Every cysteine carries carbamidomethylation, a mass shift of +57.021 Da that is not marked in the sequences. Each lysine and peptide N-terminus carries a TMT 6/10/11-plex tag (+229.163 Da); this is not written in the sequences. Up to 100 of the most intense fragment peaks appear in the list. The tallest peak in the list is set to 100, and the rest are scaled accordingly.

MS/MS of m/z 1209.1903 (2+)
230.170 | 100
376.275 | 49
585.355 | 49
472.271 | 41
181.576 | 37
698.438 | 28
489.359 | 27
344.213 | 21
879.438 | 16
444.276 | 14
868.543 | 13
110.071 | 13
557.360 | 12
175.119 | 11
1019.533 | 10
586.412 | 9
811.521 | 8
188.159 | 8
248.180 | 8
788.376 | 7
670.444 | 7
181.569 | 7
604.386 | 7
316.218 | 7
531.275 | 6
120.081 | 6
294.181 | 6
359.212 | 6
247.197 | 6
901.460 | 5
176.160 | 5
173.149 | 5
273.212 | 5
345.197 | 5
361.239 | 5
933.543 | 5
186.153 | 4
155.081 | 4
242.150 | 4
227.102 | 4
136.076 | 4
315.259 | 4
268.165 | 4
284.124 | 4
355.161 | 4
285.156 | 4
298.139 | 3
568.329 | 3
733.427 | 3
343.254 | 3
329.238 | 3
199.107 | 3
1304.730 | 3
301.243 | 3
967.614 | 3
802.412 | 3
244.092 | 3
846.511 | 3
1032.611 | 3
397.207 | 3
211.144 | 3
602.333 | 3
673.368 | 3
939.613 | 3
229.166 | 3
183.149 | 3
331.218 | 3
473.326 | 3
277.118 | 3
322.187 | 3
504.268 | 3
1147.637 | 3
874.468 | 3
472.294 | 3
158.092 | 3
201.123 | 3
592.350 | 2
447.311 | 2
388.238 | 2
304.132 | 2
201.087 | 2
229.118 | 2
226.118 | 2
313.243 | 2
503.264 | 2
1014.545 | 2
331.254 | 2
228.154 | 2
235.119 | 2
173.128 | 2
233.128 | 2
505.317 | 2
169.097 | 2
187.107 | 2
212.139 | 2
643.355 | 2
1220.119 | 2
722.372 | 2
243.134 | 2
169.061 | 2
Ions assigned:
376.275  y1
489.359  y2
604.386  y3
733.427  y4
846.511  y5
933.543  y6
1032.611  y7
1147.637  y8
344.213  b1
472.271  b2
585.355  b3
698.438  b4
811.521  b5
868.543  b6
967.614  b7
568.329  b3-17
316.218  a1
444.276  a2
557.360  a3
670.444  a4
939.613  a7
304.132  int GVM[Oxidation]
230.170  tag ion
Candidate peptides:
* NQLILGVM[Oxidation]GVDVSLEDIK (confidence 0.99)
Chemical formula: C101[13C]8H187N23[15N]2O33S
Theoretical neutral mass: 2416.3653 Da
Mass error: +0.3 ppm
Precursor neutral mass: 2416.366 Da
Order not fixed by the main ion series: M8-V10

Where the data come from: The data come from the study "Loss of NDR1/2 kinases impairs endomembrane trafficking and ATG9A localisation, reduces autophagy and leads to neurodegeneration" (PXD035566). Taxon: Mus musculus. Sample details: strain: C57BL/6J background; material: hippocampus; time: postnatal day 20; extract: total proteome (phospho-enrichment flow-through), high-pH reversed-phase fraction; tmt mix: 5 control and 5 Ndr1/2 double knockout hippocampi; fraction: high-pH fraction 4. Proteolytic enzyme: trypsin. Note that the data were acquired on Orbitrap Eclipse with HCD fragmentation.